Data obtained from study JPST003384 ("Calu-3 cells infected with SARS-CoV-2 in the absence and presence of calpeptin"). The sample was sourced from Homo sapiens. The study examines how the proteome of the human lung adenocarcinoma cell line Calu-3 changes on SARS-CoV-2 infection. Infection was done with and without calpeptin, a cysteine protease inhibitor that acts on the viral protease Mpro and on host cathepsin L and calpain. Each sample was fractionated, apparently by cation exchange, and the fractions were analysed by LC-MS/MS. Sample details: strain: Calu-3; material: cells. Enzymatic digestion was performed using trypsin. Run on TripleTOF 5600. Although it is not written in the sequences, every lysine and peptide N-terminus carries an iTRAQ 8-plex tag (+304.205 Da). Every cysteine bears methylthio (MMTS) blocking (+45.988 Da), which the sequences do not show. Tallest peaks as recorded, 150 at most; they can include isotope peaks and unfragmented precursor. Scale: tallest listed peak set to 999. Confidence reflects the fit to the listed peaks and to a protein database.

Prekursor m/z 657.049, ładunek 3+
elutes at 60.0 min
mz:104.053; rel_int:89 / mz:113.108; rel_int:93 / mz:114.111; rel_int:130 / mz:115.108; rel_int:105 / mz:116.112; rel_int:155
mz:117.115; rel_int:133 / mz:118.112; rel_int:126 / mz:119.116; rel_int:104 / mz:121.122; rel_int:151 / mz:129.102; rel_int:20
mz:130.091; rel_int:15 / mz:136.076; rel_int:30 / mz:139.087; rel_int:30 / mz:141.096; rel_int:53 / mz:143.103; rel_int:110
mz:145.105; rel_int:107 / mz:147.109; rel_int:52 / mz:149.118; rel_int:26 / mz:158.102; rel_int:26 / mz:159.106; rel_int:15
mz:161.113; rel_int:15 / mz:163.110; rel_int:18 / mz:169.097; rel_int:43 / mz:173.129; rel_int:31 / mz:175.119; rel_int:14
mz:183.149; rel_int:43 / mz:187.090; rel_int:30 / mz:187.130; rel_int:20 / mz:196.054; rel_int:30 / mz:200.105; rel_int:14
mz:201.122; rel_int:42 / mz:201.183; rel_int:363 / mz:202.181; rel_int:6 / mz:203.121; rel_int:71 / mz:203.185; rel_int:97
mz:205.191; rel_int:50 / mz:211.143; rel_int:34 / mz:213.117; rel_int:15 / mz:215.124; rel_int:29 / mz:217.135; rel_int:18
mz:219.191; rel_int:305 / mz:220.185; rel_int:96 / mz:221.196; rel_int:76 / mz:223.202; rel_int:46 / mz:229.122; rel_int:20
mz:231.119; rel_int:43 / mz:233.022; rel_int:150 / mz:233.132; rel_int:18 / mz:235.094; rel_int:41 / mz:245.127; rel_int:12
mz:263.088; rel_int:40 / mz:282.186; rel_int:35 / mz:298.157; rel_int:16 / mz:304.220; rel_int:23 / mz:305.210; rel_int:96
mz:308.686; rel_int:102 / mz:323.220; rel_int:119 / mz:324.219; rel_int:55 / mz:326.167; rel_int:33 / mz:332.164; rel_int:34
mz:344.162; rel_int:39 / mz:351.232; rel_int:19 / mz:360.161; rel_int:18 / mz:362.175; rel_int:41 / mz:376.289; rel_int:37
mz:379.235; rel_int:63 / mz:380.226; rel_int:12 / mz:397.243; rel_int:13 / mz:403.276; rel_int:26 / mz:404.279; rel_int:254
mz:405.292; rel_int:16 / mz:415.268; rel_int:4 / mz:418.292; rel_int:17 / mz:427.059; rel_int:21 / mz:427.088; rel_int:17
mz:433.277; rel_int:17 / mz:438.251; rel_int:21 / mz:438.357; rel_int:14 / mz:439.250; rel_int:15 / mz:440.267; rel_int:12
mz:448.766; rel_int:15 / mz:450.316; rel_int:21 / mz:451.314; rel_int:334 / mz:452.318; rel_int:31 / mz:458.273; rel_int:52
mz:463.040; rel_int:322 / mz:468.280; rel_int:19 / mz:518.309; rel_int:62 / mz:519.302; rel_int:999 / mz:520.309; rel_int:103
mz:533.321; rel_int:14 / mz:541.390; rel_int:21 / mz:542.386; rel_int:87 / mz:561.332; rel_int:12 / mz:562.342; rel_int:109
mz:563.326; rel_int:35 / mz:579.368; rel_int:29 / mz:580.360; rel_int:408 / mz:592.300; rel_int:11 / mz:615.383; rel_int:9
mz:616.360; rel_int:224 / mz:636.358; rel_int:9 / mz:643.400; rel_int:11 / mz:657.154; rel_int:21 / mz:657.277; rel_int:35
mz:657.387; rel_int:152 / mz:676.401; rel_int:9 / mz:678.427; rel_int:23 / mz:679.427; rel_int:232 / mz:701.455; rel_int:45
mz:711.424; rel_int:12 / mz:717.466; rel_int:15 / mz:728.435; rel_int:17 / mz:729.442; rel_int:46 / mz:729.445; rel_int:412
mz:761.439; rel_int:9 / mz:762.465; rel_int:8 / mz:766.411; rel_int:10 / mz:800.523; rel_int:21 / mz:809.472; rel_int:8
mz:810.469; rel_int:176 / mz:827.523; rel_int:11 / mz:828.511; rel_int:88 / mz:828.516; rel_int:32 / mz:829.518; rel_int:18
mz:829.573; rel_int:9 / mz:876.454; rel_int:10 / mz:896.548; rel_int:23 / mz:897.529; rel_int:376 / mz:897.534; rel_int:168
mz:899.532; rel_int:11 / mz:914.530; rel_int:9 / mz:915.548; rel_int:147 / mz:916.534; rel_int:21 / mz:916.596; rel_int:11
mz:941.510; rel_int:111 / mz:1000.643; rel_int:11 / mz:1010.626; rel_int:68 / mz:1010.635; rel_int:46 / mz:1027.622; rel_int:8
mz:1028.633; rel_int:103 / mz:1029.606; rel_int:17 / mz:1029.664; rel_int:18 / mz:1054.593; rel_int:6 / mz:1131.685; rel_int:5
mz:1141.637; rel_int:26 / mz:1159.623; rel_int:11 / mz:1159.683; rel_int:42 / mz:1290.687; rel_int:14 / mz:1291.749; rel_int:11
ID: VDPLVSLMMVEK (99%)
Chemical formula: C74[13C]14H153N19[15N]2O24S2 | Share of listed intensity explained: 55% | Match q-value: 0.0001 | Protein: 26S proteasome regulatory subunit 8 (PSMC5, P62195) | Position in protein: 131-142
Annotated peaks: 519.302 (b2), 729.445 (b4), 580.360 (y2), 451.314 (y1), 404.279 (b1), 679.427 (y3), 616.360 (b3), 810.469 (y4), 897.534 (b6-H2O), 116.112 (reporter ion), 121.122 (reporter ion), 915.548 (b6), 117.115 (reporter ion), 114.111 (reporter ion), 118.112 (reporter ion), 941.510 (y5), 562.342 (y2-H2O), 115.108 (reporter ion), 119.116 (reporter ion), 520.309 (b2 isotope), 1028.633 (b7), 113.108 (reporter ion), 104.053 (immonium M), 828.511 (b5), 1010.626 (b7-H2O), 701.455 (a4), 183.149 (internal PL-CO), 201.122 (internal SL), 1159.683 (b8), 235.094 (internal MM-CO), 263.088 (internal MM), 376.289 (a1), 563.326 (y2-NH3), 332.164 (internal SLM), 211.143 (internal PL), 452.318 (y1 isotope), 173.129 (internal SL-CO), 1141.637 (y7), 800.523 (a5), 829.518 (b5 isotope), 360.161 (internal MVE), 1290.687 (b9), 397.243 (internal PLVS), 711.424 (b4-H2O), 1054.593 (y6)